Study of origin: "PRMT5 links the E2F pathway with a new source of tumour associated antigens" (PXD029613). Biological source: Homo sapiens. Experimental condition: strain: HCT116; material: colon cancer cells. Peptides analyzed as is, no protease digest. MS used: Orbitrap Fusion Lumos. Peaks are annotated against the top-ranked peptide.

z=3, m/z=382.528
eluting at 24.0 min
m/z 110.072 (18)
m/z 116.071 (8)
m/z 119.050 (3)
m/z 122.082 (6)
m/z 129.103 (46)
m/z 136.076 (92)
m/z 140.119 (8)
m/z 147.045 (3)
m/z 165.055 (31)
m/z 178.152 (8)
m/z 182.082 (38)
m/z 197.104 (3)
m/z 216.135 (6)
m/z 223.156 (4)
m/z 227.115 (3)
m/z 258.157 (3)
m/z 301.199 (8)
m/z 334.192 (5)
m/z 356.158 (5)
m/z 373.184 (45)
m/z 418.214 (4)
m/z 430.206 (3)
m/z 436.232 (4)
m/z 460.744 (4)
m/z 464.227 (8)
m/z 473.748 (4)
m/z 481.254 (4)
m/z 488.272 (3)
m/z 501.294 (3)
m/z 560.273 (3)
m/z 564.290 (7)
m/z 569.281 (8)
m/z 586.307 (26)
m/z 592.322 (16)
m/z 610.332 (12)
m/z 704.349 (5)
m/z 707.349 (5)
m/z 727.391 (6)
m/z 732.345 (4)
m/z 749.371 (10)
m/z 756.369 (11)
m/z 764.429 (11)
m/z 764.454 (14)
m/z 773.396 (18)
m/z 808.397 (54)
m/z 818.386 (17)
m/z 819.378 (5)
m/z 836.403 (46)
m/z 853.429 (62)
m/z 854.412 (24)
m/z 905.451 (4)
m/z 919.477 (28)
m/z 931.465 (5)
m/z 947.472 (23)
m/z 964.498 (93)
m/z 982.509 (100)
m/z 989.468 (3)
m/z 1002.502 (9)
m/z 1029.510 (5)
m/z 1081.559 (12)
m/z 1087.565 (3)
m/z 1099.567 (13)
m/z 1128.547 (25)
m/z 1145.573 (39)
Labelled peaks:
182.082: y1 +Y
560.273: y4 +YSK
773.396: y6 +GR
989.468: y8 +TD
258.157: b2 +RT
373.184: b3 +D
430.206: b4 +G
586.307: b5 +R
749.371: b6 +Y
836.403: b7 +S
964.498: b8 +K
756.369: y6-NH3
356.158: b3-NH3
569.281: b5-NH3
732.345: b6-NH3
818.386: b7-H2O
819.378: b7-NH3
947.472: b8-NH3
473.748: b8-H2O 2+
1145.573: parent
216.135: int SK
464.227: int GRYS
136.076: immonium Y
Proposed peptide: RTDGRYSKY
Certainty: high
Modified residues: none | Molecular formula: C49H76N16O16 | Theoretical neutral mass: 1144.5625 Da | Explained intensity: 46% | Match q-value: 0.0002 | Taxon: Homo sapiens | Observed mass: 1144.562 Da